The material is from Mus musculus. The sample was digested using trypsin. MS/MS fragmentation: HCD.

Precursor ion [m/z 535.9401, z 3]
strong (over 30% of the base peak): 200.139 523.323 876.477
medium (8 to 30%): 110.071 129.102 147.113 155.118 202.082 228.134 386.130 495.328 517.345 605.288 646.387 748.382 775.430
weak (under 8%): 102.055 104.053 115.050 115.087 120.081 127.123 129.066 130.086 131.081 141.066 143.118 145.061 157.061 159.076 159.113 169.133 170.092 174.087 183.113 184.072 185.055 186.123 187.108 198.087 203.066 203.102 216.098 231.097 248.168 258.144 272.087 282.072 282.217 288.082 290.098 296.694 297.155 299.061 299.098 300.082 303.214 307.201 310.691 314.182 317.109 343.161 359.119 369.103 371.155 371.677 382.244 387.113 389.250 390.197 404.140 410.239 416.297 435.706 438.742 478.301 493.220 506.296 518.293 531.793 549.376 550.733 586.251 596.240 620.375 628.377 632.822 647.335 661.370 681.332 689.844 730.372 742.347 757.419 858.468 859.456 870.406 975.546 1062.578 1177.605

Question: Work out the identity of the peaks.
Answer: 147.113 = y(1) +K, 303.214 = y(2) +R, 416.297 = y(3) +L, 517.345 = y(4) +T, 646.387 = y(5) +E, 775.430 = y(6) +E, 876.477 = y(7) +T, 438.742 = y(7) 2+, 975.546 = y(8) +V, 1062.578 = y(9) +S, 531.793 = y(9) 2+, 1177.605 = y(10) +D, 632.822 = y(11) 2+ +S, 689.844 = y(12) 2+ +N, 115.050 = b(1) +[Carbamidomethyl]-G, 228.134 = b(2) +L, 129.102 = y(1)-H2O, 130.086 = y(1)-NH3, 628.377 = y(5)-H2O, 757.419 = y(6)-H2O, 858.468 = y(7)-H2O, 859.456 = y(7)-NH3, 681.332 = y(12)-NH3 2+, 200.139 = a(2), 314.182 = a(3), 159.113 = internal SV-CO, 174.087 = internal NS-CO, 184.072 = internal NS-H2O, 185.055 = internal SD-H2O, 187.108 = internal SV, 202.082 = internal NS, 203.066 = internal SD, 203.102 = internal TE-CO, 231.097 = internal TE, 272.087 = internal SDS-H2O, 290.098 = internal SDS, 299.098 = internal NSD-H2O, 317.109 = internal NSD, 404.140 = internal NSDS, 102.055 = Imm-E

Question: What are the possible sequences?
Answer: [Carbamidomethyl]-GLNSDSVTEETLRK
How sure: good, 85%

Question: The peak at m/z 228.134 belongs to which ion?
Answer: What appears at m/z 228.134 is b(2), namely the first 2 residues (GL), charge 1+.

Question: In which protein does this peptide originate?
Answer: Carbamoyl-phosphate synthase [ammonia], mitochondrial (Cps1, Q8C196), residues 893 to 906.

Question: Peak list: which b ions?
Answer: b1 and b2.